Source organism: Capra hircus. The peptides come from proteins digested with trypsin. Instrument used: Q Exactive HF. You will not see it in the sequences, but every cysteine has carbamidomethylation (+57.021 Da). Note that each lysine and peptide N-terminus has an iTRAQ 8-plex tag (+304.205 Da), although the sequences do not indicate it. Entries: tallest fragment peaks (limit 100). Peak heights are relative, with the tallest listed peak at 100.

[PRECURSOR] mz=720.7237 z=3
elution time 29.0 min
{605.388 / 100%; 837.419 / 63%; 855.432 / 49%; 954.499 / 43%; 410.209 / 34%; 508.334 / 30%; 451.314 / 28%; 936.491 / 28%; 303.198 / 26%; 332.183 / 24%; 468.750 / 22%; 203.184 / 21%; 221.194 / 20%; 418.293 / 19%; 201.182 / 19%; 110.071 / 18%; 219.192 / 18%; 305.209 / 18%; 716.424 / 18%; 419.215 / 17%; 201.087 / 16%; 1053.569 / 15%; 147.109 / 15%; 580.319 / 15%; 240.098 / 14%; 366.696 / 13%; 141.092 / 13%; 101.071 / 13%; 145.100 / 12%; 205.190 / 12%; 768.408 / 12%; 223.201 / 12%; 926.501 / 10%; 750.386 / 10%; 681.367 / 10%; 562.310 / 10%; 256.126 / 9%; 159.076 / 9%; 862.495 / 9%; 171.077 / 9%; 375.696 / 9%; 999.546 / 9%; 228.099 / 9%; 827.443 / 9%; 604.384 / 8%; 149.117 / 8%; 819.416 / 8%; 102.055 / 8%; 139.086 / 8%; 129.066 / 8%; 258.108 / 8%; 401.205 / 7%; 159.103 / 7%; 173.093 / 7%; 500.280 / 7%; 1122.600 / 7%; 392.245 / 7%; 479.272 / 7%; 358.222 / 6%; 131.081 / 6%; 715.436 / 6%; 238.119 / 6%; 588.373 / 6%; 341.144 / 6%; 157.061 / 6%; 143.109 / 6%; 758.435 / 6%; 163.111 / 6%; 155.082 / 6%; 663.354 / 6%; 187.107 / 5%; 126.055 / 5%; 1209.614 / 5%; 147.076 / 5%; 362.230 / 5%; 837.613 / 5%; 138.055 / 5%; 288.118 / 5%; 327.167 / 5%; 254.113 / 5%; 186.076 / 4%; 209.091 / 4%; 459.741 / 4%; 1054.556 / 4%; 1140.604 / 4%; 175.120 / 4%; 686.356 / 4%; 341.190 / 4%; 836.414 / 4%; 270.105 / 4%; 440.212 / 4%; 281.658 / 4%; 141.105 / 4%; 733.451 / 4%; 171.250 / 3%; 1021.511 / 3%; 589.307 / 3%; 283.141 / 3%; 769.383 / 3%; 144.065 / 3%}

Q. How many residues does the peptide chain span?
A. A total of 16 residues.

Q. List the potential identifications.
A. SSTTSSVVSSAEQPGK [99%]

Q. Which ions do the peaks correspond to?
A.
y1 +K 451.31
y2 +G 508.33
y3 +P 605.39
y3++ 303.20
y4 +Q 733.45
y5 +E 862.50
b1 +S 392.25
b2 +S 479.27
b3 +T 580.32
b4 +T 681.37
b5 +S 768.41
b6 +S 855.43
b7 +V 954.50
b8 +V 1053.57
b9 +S 1140.60
y3-NH3 588.37
y4-H2O 715.44
y4-NH3 716.42
b3-H2O 562.31
b4-H2O 663.35
b5-H2O 750.39
b6-H2O 837.42
b7-H2O 936.49
b9-H2O 1122.60
b10-H2O 1209.61
a7 926.50
internal-SA-CO 131.08
internal-PG 155.08
internal-SA 159.08
internal-AE-CO 173.09
internal-SV 187.11
internal-AE 201.09
internal-EQ-H2O 240.10
internal-EQ 258.11
internal-SAE-H2O 270.11
internal-QPG 283.14
internal-SAE 288.12
imm. Q 101.07
imm. E 102.06
whole tag 305.21

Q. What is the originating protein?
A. Protein phosphatase 1 regulatory inhibitor subunit 2 (PPP1R2, A0A452DU41), residues 19 to 34.

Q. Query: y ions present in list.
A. y1, y2, y3, y4 and y5.

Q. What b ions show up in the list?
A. b1, b2, b3, b4, b5, b6, b7, b8 and b9.